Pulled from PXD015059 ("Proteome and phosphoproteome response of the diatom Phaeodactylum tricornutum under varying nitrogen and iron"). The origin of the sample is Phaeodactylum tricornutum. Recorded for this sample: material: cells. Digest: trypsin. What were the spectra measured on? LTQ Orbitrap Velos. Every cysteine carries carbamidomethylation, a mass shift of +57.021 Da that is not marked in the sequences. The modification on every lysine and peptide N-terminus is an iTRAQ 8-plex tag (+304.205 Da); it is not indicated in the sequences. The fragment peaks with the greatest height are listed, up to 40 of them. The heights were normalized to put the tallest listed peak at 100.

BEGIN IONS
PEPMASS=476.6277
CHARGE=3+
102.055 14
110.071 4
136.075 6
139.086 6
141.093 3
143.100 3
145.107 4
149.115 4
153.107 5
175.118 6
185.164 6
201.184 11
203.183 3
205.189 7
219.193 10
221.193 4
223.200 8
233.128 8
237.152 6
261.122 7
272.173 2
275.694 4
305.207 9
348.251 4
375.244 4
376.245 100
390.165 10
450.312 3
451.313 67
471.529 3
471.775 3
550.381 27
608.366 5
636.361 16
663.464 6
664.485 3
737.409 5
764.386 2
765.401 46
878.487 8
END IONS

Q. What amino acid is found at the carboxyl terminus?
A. Lysine (K).

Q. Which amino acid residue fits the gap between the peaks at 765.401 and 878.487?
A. The gap amounts to 113.086; the matching residue is leucine or isoleucine (L/I) at residue mass 113.084.

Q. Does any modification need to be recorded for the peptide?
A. No, nothing to report.

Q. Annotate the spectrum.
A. 451.313 -> y1 +K; 550.381 -> y2 +V; 275.694 -> y2++; 663.464 -> y3 +L; 376.245 -> b1 +A; 636.361 -> b3 +PY; 765.401 -> b4 +E; 878.487 -> b5 +L; 348.251 -> a1; 608.366 -> a3; 737.409 -> a4; 233.128 -> internal-PY-CO; 261.122 -> internal-PY; 390.165 -> internal-PYE; 102.055 -> imm. E; 136.075 -> imm. Y; 305.207 -> tag ion

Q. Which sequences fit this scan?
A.
#1 APYELVK (98%)

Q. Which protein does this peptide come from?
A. pyridoxal 5'-phosphate synthase (glutamine hydrolyzing) (PTTT1_LOCUS23187, A0A8J9S9A2), residues 169 to 175.